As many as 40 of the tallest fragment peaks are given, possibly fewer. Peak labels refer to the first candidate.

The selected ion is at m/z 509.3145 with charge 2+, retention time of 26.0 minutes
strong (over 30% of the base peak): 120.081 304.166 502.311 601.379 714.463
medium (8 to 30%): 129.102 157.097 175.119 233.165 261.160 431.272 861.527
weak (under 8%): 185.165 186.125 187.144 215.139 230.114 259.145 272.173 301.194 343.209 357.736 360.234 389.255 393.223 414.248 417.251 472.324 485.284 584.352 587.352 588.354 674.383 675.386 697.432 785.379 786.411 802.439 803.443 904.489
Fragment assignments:
  175.119 y(1) +R
  360.234 y(2) +K[+57.0215]
  431.272 y(3) +A
  502.311 y(4) +A
  601.379 y(5) +V
  301.194 y(5)^2
  714.463 y(6) +I
  357.736 y(6)^2
  861.527 y(7) +F
  157.097 b(2) +GV
  304.166 b(3) +F
  417.251 b(4) +I
  587.352 b(6) +VA
  343.209 y(2)-NH3
  414.248 y(3)-NH3
  485.284 y(4)-NH3
  584.352 y(5)-NH3
  697.432 y(6)-NH3
  129.102 a(2)
  389.255 a(4)
  233.165 internal FI-CO
  261.160 internal FI
  120.081 imm F
Peptide: GVFIVAAK[+57.0215]R
Estimated probability: 90%
PTMs: carbamidomethylation on K8
Precursor mass error: +1.3 ppm
Explained intensity: 88%
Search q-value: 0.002
Species: Mus musculus
Measured neutral mass: 1016.614 Da
Order taken from the database: G1-V2

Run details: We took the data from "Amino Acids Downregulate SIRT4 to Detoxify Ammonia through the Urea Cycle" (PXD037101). The sample was prepared from Mus musculus. Protease: trypsin. Mass spectrometer Orbitrap Fusion Lumos, fragmentation HCD.